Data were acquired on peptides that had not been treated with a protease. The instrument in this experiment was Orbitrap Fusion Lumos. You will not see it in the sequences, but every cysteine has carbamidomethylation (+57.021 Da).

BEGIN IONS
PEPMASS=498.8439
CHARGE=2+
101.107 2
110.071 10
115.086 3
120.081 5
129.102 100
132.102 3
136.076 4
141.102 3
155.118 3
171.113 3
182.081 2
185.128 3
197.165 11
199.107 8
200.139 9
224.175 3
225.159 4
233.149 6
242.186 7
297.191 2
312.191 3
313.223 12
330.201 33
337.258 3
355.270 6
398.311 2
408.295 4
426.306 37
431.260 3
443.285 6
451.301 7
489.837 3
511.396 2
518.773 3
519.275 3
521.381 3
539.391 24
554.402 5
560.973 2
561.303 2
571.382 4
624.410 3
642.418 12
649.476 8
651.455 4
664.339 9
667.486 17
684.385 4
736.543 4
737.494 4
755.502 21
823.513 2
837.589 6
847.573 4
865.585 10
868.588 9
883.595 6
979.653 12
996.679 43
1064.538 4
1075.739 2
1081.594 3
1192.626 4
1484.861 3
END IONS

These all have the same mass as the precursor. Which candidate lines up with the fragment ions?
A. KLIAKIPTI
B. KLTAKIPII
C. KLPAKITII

The answer is KLIAKIPTI, option A. Looking at matched b and y ions, we get 14 for A, 5 for B and 6 for C.

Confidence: 99%
Annotation:
- parent, 996.679
- b4, 426.306
- y3, 330.201
- y7, 755.502
- b6, 667.486
- y6, 642.418
- internal IAK, 313.223
- b8, 865.585
- y8, 868.588
- b6-H2O, 649.476
- b2, 242.186
- b3, 355.270
- y4, 443.285
- a8, 837.589
- y2, 233.149
- b5, 554.402
- b4-H2O, 408.295
- y5, 571.382
- b2-NH3, 225.159
- y7-H2O, 737.494
- b8-H2O, 847.573
- b2-H2O, 224.175
- y3-H2O, 312.191
- y6-H2O, 624.410
- parent-H2O++, 489.837
- b3-H2O, 337.258
- y1, 132.102
- a4, 398.311
- a1, 101.107